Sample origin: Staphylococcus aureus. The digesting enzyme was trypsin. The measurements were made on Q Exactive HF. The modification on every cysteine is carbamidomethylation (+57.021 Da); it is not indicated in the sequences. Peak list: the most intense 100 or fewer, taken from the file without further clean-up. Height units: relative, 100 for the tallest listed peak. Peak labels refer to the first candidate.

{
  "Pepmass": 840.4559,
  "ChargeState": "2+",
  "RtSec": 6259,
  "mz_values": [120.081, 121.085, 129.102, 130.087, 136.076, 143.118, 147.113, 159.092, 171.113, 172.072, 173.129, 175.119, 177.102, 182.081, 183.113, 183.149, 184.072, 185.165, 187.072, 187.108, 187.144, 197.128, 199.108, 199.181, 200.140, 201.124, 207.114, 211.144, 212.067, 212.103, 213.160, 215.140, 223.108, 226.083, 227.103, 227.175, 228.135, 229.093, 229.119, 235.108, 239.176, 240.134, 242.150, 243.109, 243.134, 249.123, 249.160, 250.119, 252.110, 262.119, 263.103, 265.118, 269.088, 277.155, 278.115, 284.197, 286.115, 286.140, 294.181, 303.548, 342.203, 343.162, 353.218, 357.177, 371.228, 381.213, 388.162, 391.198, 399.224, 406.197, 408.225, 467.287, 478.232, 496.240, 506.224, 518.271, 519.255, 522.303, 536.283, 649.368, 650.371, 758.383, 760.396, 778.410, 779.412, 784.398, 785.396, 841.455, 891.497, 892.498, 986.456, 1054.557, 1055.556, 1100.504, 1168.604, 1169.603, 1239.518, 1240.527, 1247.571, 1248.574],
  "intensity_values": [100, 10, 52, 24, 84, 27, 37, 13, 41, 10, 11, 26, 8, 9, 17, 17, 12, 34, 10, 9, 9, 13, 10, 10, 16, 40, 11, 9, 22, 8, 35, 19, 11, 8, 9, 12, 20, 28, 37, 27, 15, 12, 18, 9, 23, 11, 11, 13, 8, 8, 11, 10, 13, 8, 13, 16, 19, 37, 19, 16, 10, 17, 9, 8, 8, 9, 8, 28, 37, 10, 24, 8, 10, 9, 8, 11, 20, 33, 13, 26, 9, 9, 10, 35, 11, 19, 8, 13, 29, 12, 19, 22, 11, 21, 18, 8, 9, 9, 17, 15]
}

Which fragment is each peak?
147.113 [y1]; 294.181 [y2]; 408.225 [y3]; 536.283 [y4]; 649.368 [y5]; 778.410 [y6]; 891.497 [y7]; 1054.557 [y8]; 1168.604 [y9]; 171.113 [b2]; 284.197 [b3]; 399.224 [b4]; 129.102 [y1-H2O]; 130.087 [y1-NH3]; 277.155 [y2-NH3]; 391.198 [y3-NH3]; 518.271 [y4-H2O]; 519.255 [y4-NH3]; 760.396 [y6-H2O]; 381.213 [b4-H2O]; 143.118 [a2]; 371.228 [a4]; 286.140 [int(GID)]; 342.203 [int(IDL)]; 343.162 [int(DLN)]; 406.197 [int(YIE)]; 506.224 [int(DLNY)]; 120.081 [imm(F)]; 136.076 [imm(Y)]; 121.085 [imm(F) isotope]; 650.371 [y5 isotope]; 779.412 [y6 isotope]; 892.498 [y7 isotope]; 1055.556 [y8 isotope]; 1169.603 [y9 isotope]

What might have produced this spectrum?
LGIDLNYIELQNFK, confident

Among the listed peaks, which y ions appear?
y1, y2, y3, y4, y5, y6, y7, y8 and y9.

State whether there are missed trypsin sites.
No missed cleavages.